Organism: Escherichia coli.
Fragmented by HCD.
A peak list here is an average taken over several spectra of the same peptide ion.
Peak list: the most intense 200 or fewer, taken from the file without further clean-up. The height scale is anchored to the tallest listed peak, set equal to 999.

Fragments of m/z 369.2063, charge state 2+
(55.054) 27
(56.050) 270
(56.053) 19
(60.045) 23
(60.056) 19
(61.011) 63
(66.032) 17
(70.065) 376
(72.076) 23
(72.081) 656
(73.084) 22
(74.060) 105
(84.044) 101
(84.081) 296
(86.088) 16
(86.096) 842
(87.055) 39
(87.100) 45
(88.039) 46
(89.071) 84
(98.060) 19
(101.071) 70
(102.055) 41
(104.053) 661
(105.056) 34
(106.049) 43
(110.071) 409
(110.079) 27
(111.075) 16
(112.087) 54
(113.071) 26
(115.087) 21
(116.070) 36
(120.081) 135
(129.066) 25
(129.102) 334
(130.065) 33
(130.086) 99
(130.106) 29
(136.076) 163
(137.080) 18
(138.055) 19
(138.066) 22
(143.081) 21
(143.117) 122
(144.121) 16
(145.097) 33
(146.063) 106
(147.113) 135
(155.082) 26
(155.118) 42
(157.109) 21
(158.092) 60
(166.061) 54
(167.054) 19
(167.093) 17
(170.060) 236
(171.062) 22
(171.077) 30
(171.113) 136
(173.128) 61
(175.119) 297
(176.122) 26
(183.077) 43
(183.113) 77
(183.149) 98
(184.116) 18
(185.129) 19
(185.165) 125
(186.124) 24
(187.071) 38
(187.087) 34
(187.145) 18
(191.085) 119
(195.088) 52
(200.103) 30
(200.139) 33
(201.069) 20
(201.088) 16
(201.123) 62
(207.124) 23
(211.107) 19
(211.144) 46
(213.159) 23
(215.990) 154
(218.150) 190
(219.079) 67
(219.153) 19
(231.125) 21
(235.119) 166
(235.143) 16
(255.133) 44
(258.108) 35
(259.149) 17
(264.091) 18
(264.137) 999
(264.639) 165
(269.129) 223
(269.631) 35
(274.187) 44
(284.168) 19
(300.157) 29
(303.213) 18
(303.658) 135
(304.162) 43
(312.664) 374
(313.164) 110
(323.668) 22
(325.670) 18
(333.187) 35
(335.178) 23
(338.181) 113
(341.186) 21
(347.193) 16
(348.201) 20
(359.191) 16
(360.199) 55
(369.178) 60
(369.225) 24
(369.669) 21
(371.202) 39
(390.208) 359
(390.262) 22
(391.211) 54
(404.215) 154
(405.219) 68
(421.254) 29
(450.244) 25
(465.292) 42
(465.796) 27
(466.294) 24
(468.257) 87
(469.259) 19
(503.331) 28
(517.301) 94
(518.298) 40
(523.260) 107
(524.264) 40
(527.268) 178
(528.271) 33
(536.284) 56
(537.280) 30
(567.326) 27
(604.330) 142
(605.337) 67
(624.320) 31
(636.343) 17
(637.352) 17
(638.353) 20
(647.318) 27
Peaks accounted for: Imm-P (70.065) | Imm-T (74.060) | Imm-L/I (86.096) | Imm-L/I iso1 (87.100) | Imm-H (110.071) | Imm-H iso1 (111.075) | Imm-R-NH3 (112.087) | y1-H2O (157.109) | y1-NH3 (158.092) | y1 (175.119) | y1 iso1 (176.122) | a2 (183.149) | b2 (211.144) | y5-H2O++ (255.133) | y5++ (264.137) | y5++ iso1 (264.639) | y6-H2O++ (303.658) | y6-H2O++ iso1 (304.162) | y6++ (312.664) | y6++ iso1 (313.164) | y3 (333.187) | b3 (348.201) | precursor-H2O++ (360.199) | y4 (390.208) | y4 iso1 (391.211) | y5 (527.268) | y5 iso1 (528.271) | y6 (624.320)
Sequences that fit:
#1 LPHGTGR 98%
Modifications: none
Elemental formula: C31H52N12O9
Cleavages seen: 5 of 6
Residues whose order the peaks leave open: T5-G6